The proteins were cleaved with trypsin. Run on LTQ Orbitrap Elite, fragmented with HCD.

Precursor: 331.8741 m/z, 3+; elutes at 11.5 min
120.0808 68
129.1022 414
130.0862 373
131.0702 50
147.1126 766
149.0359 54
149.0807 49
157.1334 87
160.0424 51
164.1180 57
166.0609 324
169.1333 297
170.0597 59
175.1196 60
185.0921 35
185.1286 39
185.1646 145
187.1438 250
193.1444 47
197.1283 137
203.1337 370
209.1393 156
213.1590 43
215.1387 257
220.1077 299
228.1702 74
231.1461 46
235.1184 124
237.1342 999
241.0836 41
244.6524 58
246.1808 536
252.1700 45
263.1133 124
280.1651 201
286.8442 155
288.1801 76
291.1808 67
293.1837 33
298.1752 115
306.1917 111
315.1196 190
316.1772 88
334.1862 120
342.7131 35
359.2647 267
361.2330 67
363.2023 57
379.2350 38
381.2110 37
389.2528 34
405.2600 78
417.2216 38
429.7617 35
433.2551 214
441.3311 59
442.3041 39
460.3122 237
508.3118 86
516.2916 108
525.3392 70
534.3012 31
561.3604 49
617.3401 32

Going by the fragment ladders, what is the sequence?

Since the precursor at m/z 331.8741 has charge 3+, its neutral mass is 992.600 Da.

Reading the y ions from the C-terminus, with water plus a proton (19.018) as the start:
y1 147.1126: +128.0948 = K
y2 246.1808: +99.0682 = V
y3 359.2647: +113.0839 = L/I
y4 460.3122: +101.0475 = T
y5 561.3604: +101.0482 = T
Gap from the last y ion to MH+: 432.25 = unidentified residues

Reading from the N-terminal end, the b series starts at a proton (1.007):
b2 237.1342: +236.1269 = a gap (could be H + V, in either order)
b3 334.1862: +97.0520 = P
b4 433.2551: +99.0689 = V
b5 534.3012: +101.0461 = T

Sequence with mass gaps: [gap 236.1269]PVTTLVK. I and L are not distinguished.

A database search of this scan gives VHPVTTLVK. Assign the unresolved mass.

VH accounts for the 236.1269 gap (calc. 236.127).
Calculated mass 992.602 Da; observed 992.600 Da.

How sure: secure
Assignments: y1-18 at 129.1022, y1-17 at 130.0862, y1 at 147.1126, PV-28 internal at 169.1333, LV-28 internal at 185.1646, TL-28 internal at 187.1438, PV internal at 197.1283, a2 at 209.1393, LV internal at 213.1590, TL internal at 215.1387, y2-18 at 228.1702, HP internal at 235.1184, b2 at 237.1342, y2 at 246.1808, PVT-18 internal at 280.1651, PVT internal at 298.1752, a3 at 306.1917, b3-18 at 316.1772, b3 at 334.1862, y3 at 359.2647, a4 at 405.2600, b4 at 433.2551, y4-18 at 442.3041, y4 at 460.3122, b5-18 at 516.2916, b5 at 534.3012, y5 at 561.3604, b6-18 at 617.3401